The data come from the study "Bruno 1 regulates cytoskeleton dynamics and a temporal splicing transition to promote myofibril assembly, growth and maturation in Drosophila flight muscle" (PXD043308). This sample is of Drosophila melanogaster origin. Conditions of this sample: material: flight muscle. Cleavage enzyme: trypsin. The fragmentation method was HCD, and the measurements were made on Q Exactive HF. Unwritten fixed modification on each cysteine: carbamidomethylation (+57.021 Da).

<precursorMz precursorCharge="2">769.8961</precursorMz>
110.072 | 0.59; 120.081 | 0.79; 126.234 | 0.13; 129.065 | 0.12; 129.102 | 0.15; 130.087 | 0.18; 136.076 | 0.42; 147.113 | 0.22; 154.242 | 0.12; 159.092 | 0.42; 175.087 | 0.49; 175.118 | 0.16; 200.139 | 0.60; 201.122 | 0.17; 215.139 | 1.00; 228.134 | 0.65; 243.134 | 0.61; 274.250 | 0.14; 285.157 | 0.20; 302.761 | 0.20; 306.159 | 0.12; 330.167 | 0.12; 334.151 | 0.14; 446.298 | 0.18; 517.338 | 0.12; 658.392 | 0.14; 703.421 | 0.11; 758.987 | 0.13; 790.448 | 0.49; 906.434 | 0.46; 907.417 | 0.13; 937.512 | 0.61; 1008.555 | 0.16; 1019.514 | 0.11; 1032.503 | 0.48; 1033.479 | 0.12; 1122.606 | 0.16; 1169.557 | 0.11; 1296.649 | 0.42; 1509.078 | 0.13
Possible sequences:
1. LESSNAFSWASLVK: confident, 99%
Molecular formula: C70H107N17O22; Matched intensity: 50%; Protein's organism: Drosophila melanogaster; Measured neutral mass: 1537.778 Da
Interpreted peaks:
215.14  a2
120.08  Imm-F
243.13  b2
937.51  y8
790.45  y7
159.09  Imm-W
1296.65  y12
147.11  y1
446.30  y4
130.09  y1-NH3
201.12  int SL
1008.56  y9
1122.61  y10
129.10  y1-H2O
517.34  y5
330.17  b3
703.42  y6